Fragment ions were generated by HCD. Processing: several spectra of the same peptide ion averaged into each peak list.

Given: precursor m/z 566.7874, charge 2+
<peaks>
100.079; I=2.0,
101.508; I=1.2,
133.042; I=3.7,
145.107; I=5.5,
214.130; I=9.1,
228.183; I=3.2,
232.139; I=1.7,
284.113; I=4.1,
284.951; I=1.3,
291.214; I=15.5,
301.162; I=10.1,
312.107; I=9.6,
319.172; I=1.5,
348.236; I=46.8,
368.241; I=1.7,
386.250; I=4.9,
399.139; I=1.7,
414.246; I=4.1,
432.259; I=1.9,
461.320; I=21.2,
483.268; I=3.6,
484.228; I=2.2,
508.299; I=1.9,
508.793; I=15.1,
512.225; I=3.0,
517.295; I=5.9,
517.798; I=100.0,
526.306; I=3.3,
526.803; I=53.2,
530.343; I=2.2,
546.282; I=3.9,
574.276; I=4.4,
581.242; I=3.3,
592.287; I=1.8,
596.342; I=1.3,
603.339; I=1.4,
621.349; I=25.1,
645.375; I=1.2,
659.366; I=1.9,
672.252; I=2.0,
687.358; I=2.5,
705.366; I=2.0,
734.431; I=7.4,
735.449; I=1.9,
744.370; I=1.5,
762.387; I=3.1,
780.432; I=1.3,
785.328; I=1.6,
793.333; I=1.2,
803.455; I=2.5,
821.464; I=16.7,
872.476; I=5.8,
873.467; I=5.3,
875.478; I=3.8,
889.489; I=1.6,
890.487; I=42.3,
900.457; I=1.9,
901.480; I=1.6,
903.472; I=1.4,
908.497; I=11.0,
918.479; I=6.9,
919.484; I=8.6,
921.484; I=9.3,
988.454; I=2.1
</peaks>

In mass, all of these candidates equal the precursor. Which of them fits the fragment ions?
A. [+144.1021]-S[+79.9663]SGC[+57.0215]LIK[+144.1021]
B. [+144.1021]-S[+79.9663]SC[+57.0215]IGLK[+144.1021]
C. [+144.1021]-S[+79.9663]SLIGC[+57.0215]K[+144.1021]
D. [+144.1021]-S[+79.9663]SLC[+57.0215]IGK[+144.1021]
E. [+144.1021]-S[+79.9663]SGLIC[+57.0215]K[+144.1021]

Choice D, [+144.1021]-S[+79.9663]SLC[+57.0215]IGK[+144.1021].

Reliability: 90%
Other candidates: [+144.1021]-SS[+79.9663]LC[+57.0215]IGK[+144.1021], 5%
Ion assignments (best match):
y1	291.21
y2	348.24
y3	461.32
y4	621.35
y5	734.43
y6	821.46
b1	312.11
b2	399.14
b3	512.23
b4	672.25
y4-H2O	603.34
y6-H2O	803.46
b2-H3PO4	301.16
b3-H3PO4	414.25
b4-H3PO4	574.28
b5-H3PO4	687.36
a1	284.11
a3	484.23
precursor-H3PO4²⁺	517.80
imm(C(cam))	133.04
intact tag	145.11